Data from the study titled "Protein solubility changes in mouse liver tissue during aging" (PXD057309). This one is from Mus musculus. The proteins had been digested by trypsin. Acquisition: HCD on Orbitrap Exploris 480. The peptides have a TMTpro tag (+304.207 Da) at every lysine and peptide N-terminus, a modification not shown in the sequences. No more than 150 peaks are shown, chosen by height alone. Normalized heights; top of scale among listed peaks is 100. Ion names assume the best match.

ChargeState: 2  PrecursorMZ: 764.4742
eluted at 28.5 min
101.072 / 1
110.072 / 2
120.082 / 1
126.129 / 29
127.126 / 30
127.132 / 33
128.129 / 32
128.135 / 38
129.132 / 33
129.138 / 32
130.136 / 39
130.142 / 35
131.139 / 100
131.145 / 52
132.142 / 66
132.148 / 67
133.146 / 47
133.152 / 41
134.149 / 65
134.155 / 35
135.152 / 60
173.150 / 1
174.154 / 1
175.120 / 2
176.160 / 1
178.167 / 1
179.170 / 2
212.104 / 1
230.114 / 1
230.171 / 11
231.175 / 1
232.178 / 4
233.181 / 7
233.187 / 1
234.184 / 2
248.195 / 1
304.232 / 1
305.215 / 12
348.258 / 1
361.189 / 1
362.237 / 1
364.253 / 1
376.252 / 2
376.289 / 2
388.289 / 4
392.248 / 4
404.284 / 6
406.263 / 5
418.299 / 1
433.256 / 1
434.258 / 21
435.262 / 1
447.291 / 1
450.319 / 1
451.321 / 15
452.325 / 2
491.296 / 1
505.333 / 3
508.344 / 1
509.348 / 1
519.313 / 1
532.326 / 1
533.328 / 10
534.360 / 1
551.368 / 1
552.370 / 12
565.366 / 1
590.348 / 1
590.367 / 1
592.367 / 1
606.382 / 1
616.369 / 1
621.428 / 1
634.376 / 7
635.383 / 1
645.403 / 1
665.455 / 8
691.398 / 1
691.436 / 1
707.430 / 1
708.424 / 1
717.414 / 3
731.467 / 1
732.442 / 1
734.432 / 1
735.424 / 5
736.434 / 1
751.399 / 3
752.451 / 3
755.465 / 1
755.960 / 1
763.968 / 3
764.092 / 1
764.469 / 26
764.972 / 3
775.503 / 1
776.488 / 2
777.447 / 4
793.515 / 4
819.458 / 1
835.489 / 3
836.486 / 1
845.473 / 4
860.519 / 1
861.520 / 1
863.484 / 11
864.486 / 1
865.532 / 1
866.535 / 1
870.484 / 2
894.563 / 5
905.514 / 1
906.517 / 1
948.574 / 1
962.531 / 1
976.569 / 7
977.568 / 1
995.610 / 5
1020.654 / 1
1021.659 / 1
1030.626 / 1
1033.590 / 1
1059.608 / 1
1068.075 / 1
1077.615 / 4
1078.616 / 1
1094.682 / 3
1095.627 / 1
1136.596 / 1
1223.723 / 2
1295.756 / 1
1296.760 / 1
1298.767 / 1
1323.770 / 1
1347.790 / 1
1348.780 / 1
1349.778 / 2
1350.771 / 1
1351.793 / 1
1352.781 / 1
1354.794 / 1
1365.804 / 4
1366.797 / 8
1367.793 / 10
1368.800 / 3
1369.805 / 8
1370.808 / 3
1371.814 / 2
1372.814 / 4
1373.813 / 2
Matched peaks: y1 451.321, y2 552.370, y3 665.455, y4 793.515, y5 894.563, y6 995.610, y7 1094.682, b1 434.258, b2 533.328, b3 634.376, b4 735.424, b5 863.484, b6 976.569, b7 1077.615, y2-H2O 534.360, y4-H2O 775.503, y4-NH3 776.488, b3-H2O 616.369, b4-H2O 717.414, b5-H2O 845.473, b7-H2O 1059.608, a1 406.263, a2 505.333, a3 606.382, a4 707.430, a5 835.489, a6 948.574, parent-H2O++ 755.465, parent-NH3++ 755.960, parent++ 764.469, int. TQ-H2O 212.104, int. TQ 230.114, imm. Q 101.072, intact tag 305.215, tag reporter 126.129, tag reporter 127.126, tag reporter 127.132, tag reporter 128.129, tag reporter 128.135, tag reporter 129.132, tag reporter 129.138, tag reporter 130.136, tag reporter 130.142, tag reporter 131.139, tag reporter 131.145, tag reporter 132.142, tag reporter 132.148, tag reporter 133.146, tag reporter 133.152, tag reporter 134.149, tag reporter 134.155, tag reporter 135.152, b1 iso1 435.262, y1 iso1 452.325, b3 iso1 635.383, b4 iso1 736.434, parent++ iso1 764.972, a5 iso1 836.486, b5 iso1 864.486, b6 iso1 977.568, b7 iso1 1078.616
Possible sequences:
- EVTTQLTK, fairly high, 90%
Modifications: only the fixed ones
Molecular formula: C55[13C]14H120N12[15N]4O21
Theoretical neutral mass: 1526.9165 Da
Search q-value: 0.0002
Measured neutral mass: 1526.934 Da